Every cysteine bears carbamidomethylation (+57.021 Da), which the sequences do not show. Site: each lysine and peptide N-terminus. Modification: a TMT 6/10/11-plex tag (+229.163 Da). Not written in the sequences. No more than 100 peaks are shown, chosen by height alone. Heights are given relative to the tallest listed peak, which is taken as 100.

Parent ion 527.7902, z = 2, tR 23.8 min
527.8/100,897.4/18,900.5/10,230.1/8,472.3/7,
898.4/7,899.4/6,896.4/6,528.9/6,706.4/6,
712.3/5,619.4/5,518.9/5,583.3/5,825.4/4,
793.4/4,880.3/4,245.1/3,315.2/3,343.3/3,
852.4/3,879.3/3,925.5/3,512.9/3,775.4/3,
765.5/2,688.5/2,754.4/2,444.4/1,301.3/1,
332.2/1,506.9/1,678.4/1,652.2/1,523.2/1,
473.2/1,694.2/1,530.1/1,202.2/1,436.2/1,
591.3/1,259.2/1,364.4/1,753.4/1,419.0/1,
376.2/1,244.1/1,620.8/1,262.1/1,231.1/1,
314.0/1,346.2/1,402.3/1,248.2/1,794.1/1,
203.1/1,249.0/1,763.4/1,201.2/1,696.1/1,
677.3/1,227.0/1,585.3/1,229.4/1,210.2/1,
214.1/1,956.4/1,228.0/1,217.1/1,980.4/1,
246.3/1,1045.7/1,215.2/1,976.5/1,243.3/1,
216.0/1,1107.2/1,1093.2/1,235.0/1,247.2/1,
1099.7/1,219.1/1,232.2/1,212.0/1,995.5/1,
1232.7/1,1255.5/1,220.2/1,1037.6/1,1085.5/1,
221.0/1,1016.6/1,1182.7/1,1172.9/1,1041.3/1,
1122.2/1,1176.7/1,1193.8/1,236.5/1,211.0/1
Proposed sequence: LEFSSSR 99%
Mass error: +0.1 ppm; Backbone bonds with an ion: 5 of 6; Protein: Platelet endothelial cell adhesion molecule (Pecam1, Q08481); Position in protein: 319-325; Residues the ladder does not order: S6-R7
Identified fragments: 262.1 [y(2) +SR], 436.2 [y(4) +SS], 583.3 [y(5) +F], 712.3 [y(6) +E], 343.3 [b(1) +L], 472.3 [b(2) +E], 619.4 [b(3) +F], 706.4 [b(4) +S], 793.4 [b(5) +S], 244.1 [y(2)-H2O], 245.1 [y(2)-NH3], 332.2 [y(3)-NH3], 688.5 [b(4)-H2O], 775.4 [b(5)-H2O], 315.2 [a(1)], 444.4 [a(2)], 591.3 [a(3)], 678.4 [a(4)], 765.5 [a(5)], 852.4 [a(6)], 518.9 [p-H2O++], 473.2 [b(2) 13C]

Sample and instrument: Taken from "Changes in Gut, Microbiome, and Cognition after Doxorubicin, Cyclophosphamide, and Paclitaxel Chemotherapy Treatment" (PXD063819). The biological source of the sample is Mus musculus. Mice were treated with chemotherapy (doxorubicin, cyclophosphamide and paclitaxel) to relate intestinal inflammation, gut microbiome changes and cognitive changes. Proteins were quantified in one TMT multiplex combining treated and control samples, split into basic-pH super-fractions. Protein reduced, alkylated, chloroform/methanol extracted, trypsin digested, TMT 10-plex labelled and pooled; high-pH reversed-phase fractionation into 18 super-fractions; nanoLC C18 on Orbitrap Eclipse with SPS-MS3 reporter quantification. Digestion was done with trypsin. What were the spectra measured on? Orbitrap Eclipse. MS2 resolution: low (0.5 m/z tolerance).